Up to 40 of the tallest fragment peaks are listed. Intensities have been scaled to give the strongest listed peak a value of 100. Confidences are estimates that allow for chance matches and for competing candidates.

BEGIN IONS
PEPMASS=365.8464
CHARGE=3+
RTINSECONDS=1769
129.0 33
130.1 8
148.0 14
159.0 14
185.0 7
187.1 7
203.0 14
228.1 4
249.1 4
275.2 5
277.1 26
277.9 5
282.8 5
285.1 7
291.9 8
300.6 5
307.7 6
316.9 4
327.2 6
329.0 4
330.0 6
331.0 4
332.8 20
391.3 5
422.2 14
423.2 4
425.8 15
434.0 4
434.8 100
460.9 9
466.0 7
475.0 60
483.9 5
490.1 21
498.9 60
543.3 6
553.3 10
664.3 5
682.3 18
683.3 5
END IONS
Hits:
1. VKSVEMHHE 99%
Mods: none | Formula: C46H74N14O15S | Matched intensity: 65% | Neutral mass: 1094.517 Da | Residues whose order the peaks leave open: none
Peak assignments: 148.0 [y1] | 228.1 [b2] | 277.1 [y4^2] | 285.1 [y2] | 332.8 [y5-H2O^2 or y8^3] | 391.3 [y6^2] | 422.2 [y3] | 423.2 [y3+i] | 425.8 [y7-H2O^2] | 434.8 [y7^2] | 475.0 [b8^2] | 498.9 [y8^2] | 543.3 [b5] | 553.3 [y4] | 682.3 [y5] | 683.3 [y5+i]

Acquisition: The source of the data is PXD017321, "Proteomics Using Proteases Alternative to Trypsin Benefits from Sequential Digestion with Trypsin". Sample from Schizosaccharomyces pombe OY26. Experimental condition: strain: oy26; material: whole cell lysate; extract: in-gel digest with GluC. The peptides result from digestion with Glu-C. Instrument = LTQ Orbitrap Elite; fragmentation = CID. Fragments were measured at unit resolution, so match them within 0.5 m/z.